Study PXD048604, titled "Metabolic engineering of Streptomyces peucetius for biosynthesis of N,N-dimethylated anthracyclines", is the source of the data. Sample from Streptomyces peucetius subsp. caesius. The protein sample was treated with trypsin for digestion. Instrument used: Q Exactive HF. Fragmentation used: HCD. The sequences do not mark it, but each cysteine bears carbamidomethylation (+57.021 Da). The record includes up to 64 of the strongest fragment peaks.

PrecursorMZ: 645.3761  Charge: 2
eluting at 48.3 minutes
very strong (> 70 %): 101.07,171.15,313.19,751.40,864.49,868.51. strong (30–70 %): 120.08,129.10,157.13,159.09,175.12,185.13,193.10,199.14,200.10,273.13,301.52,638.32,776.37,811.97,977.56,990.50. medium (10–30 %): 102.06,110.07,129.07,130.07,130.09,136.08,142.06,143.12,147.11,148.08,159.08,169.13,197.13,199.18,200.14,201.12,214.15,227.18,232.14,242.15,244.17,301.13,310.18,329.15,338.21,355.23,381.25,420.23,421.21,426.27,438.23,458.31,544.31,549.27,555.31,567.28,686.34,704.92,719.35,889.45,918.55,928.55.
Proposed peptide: LAQLLLAEQYK
Assignment confidence: confident
Formula: C60H100N14O17 | Calculated monoisotopic mass: 1288.7391 Da | Bond coverage: 9 of 10 | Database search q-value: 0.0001 | Order not shown by the fragments: L1-A2
Annotated peaks: 101.07 imm(Q), 102.06 imm(E), 129.10 y1-H2O, 130.09 y1-NH3, 136.08 imm(Y), 147.11 y1, 157.13 a2, 185.13 b2, 310.18 y2, 313.19 b3, 329.15 internal AEQ, 355.23 internal QLL, 420.23 y3-H2O, 421.21 y3-NH3, 426.27 b4, 438.23 y3, 544.31 y9-H2O++, 549.27 y4-H2O, 567.28 y4, 638.32 y5, 751.40 y6, 864.49 y7, 977.56 y8